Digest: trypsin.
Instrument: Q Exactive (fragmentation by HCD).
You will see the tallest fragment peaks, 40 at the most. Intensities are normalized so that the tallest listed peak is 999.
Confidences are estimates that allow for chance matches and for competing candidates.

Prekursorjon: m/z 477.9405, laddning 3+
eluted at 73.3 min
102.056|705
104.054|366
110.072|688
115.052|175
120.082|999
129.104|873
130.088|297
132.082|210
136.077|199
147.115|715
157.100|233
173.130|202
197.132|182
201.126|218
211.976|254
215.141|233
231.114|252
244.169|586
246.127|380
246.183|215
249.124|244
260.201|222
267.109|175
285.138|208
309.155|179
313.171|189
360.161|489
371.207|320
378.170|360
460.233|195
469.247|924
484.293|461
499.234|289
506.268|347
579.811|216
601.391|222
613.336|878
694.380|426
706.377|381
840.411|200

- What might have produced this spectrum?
  1) RVDLELSIMEVK, probability 99%

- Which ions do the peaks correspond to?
  - imm E, 102.056
- imm M, 104.054
- b2-NH3++, 120.082
- y1-H2O, 129.104
- y1-NH3, 130.088
- y1, 147.115
- y2, 246.183
- int. MEV, 360.161
- b3, 371.207
- b4, 484.293
- y4, 506.268
- y10-H2O++, 579.811
- b5, 613.336
- y6, 706.377

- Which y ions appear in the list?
  y1, y2, y4 and y6.